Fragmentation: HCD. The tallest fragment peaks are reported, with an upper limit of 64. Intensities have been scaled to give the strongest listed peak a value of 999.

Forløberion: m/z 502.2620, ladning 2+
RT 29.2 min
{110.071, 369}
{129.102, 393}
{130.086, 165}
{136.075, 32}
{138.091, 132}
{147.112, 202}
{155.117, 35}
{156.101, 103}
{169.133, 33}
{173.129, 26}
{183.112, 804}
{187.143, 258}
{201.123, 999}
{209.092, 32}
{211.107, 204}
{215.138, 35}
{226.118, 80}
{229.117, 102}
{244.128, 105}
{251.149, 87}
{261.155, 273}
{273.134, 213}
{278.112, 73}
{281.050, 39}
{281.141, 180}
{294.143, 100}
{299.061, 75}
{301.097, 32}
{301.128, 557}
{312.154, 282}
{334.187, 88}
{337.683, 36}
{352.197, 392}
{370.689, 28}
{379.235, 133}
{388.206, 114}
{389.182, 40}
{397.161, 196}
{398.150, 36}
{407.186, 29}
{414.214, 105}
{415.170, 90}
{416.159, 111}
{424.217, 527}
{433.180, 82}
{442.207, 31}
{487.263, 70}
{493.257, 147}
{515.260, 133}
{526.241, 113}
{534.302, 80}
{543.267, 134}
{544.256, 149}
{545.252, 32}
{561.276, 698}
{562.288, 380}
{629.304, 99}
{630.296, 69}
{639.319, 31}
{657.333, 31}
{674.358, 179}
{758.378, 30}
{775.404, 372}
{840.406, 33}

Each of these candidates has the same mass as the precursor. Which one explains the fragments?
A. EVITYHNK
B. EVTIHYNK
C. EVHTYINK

Answer: B

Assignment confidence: secure, 99%
Peak annotations:
mz,ion
201.123,a2+
561.276,y4+
301.128,HY internal
424.217,y3+
129.102,y1-H2O+
352.197,TIH internal
775.404,y6+
110.071,H immonium
312.154,b3-H2O+
261.155,y2+
187.143,TI-CO internal
273.134,HY-CO internal
211.107,b2-H2O+
147.112,y1+
281.141,y4++
674.358,y5+
130.086,y1-NH3+
493.257,p-H2O++
543.267,y4-H2O+
515.260,TIHY internal
388.206,y6++
414.214,IHY internal
244.128,y2-NH3+
229.117,b2+
415.170,HYN internal
334.187,TIH-H2O internal
251.149,IH internal
278.112,YN internal
337.683,y5++
215.138,TI internal
136.075,Y immonium
657.333,y5-NH3+
758.378,y6-NH3+